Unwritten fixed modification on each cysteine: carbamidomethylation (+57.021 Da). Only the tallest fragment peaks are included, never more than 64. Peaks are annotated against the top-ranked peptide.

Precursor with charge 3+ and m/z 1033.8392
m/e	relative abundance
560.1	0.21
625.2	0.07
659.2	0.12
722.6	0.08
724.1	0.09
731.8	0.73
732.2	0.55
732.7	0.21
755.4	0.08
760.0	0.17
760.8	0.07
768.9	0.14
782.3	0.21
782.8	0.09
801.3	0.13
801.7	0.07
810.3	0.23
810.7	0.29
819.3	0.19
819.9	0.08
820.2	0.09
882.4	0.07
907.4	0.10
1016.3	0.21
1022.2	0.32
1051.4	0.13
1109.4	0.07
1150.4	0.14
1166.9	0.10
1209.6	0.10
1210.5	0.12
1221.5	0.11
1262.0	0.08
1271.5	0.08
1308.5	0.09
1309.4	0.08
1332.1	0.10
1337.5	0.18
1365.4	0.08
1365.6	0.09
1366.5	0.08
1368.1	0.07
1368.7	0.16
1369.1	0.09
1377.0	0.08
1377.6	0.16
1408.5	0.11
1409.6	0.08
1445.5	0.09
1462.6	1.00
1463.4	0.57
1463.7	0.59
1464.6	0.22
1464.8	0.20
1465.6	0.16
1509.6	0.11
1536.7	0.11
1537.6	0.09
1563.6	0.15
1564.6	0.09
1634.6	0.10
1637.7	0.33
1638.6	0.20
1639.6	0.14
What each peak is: {"y5": 560.1, "a7": 625.2, "y6": 659.2, "y14++": 731.8, "b18++": 768.9, "y15++": 782.3, "b19-H2O++": 810.3, "b19++": 819.3, "y18++": 882.4, "y8": 907.4, "y9": 1022.2, "b11": 1051.4, "y10": 1150.4, "y25++": 1166.9, "b13": 1209.6, "y11": 1221.5, "y12": 1308.5, "y12 M+1": 1309.4, "y29++": 1332.1, "b15": 1337.5, "y13": 1365.6, "y13 M+1": 1366.5, "b30-H2O++": 1368.1, "b30++": 1377.0, "y14-NH3": 1445.5, "y14": 1462.6, "y14 M+1": 1463.4, "b18": 1536.7, "b18 M+1": 1537.6, "y15": 1563.6, "y15 M+1": 1564.6, "y16": 1634.6, "b19": 1637.7, "b19 M+1": 1638.6}
Suggested sequence: KPPN[Deamidated]SAGDLGLGTGAGAATPGSAQDFTVNVGDR
Posterior probability: 0.70
Lower-ranked matches: none of these 0.30
Precursor neutral mass: 3098.496 Da

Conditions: The biological material was derived from Rhizobium cf. leguminosarum. The sample: material: whole cell lysate; treatment: sulfoquinovose. The proteins were cleaved with trypsin. Setup: LTQ Orbitrap Elite, CID. MS2 resolution: low (0.5 m/z tolerance).